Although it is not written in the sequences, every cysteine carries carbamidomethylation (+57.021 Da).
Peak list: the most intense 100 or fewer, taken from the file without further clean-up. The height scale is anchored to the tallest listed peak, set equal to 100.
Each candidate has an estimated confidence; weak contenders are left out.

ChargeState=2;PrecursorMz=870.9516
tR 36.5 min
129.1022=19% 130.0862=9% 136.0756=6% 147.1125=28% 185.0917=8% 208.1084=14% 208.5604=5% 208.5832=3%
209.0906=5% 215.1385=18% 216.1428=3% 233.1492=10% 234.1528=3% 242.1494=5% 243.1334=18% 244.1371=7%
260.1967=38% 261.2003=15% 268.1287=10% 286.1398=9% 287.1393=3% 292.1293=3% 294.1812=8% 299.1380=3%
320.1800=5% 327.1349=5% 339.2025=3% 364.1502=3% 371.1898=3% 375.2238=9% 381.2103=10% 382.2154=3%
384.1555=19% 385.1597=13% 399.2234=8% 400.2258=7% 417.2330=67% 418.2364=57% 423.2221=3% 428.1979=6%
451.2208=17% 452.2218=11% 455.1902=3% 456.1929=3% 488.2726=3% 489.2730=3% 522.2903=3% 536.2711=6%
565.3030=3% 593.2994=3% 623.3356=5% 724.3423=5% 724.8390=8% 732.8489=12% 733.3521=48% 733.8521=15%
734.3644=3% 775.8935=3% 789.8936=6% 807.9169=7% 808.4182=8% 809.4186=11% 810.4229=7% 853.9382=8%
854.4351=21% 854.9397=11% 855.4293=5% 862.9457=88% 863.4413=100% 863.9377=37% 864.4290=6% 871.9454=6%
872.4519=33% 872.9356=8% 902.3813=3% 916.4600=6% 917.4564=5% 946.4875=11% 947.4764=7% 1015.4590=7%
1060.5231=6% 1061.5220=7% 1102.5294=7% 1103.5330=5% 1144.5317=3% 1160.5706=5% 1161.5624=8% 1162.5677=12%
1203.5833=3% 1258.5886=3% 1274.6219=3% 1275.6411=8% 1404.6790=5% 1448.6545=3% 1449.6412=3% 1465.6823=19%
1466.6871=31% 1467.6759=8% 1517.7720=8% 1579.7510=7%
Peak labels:
- y1 +K, 147.1125
- y2 +I, 260.1967
- y3 +D, 375.2238
- y4 +F, 522.2903
- y5 +T, 623.3356
- y7 +GQ, 808.4182
- y10 +TNH, 1160.5706
- b3 +QPL, 339.2025
- y1-H2O, 129.1022
- y1-NH3, 130.0862
- y6-NH3, 734.3644
- b2-H2O, 208.1084
- b2-NH3, 209.0906
- b4-NH3, 451.2208
- b8-NH3, 916.4600
- internal TFD, 364.1502
- y2 iso1, 261.2003
- b8-NH3 iso1, 917.4564
Rank 1: QPLELTNHGQTFDIK
ID confidence: firm, 99%
Mods: none
Molecular formula: C77H121N21O25
Theoretical neutral mass: 1739.8842 Da
Precursor error: +2.5 ppm
Backbone bonds with an ion: 8 of 14
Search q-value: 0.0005

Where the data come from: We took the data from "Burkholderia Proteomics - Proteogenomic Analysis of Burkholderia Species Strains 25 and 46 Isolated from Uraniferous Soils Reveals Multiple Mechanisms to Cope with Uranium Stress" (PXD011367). The sample under study is from Burkholderia sp. H5.7(2011). Conditions of this sample: strain: SRS-46; genome: SAMN08567954; material: cells; treatment: uranyl nitrate; dose: 1000 µM uranium; time: 1 day; medium: 4 M medium with 0.04% yeast extract. Digestion enzyme: trypsin. Acquisition instrument: Q Exactive.